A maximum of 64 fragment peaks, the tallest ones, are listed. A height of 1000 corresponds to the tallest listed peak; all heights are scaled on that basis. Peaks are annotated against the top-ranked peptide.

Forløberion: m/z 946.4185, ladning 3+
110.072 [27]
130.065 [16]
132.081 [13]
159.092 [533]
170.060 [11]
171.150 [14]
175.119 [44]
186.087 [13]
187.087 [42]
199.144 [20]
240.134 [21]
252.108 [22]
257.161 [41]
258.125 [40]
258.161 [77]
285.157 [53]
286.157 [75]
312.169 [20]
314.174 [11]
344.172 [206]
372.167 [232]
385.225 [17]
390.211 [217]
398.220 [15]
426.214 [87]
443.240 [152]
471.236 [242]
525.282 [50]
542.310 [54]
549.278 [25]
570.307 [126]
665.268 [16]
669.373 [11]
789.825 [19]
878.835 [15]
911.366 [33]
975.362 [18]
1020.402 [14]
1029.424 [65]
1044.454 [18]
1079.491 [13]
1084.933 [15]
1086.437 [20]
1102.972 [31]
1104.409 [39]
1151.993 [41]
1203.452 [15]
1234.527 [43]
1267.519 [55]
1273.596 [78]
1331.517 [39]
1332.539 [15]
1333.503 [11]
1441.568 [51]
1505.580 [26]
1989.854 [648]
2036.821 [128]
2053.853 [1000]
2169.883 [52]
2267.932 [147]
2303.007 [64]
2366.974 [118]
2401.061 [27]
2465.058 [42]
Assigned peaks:
m/z 175.119: y1
m/z 390.211: y4
m/z 665.268: y6
m/z 975.362: y8
m/z 1104.409: y9
m/z 1331.517: y12
m/z 1505.580: y13
m/z 878.835: y15^2+
m/z 2053.853: y18
m/z 1084.933: y19^2+
m/z 2267.932: y20
m/z 186.087: b3
m/z 372.167: b4
m/z 471.236: b5
m/z 570.307: b6
m/z 669.373: b7
m/z 911.366: y8-64
m/z 1989.854: y18-64
m/z 2036.821: y18-17
m/z 2303.007: y21-64
m/z 344.172: a4
m/z 443.240: a5
m/z 542.310: a6
m/z 171.150: internal VV-28
m/z 199.144: internal VV
m/z 252.108: internal NH
m/z 258.125: internal AW
m/z 258.161: internal WV-28
m/z 286.157: internal WV
m/z 385.225: internal WVV
m/z 549.278: internal PSINH
m/z 110.072: immonium H
m/z 159.092: immonium W
Ranking:
  GGAWVVVDPSINHC[Propionamide]GAVEM[Oxidation]YC[Carbamidomethyl]DGSAR - 90%
Formula: C119H181N35O40S3 | Calculated monoisotopic mass: 2836.2367 Da | Precursor mass error: -1.1 ppm | Share of listed intensity explained: 80% | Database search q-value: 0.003 | Protein: Acetyl-CoA carboxylase, putative (Tb08.10K10.720, Q57YR7) | Protein positions: 1942-1967 | Organism: Trypanosoma brucei | Neutral mass: 2836.234 Da | Stretches of unproven order: G1-A3, P9-I11, N12-H13, G15-V17, M19-Y20, C21-D22, G23-A25

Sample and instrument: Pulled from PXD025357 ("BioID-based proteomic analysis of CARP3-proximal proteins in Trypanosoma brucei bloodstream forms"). Biological source: Trypanosoma brucei. Sample details: material: cells; time: bloodstream form. The sample was digested using trypsin. The instrument in this experiment was Q Exactive. Processing: isotope clusters collapsed and converted to charge 1; other peaks left as measured.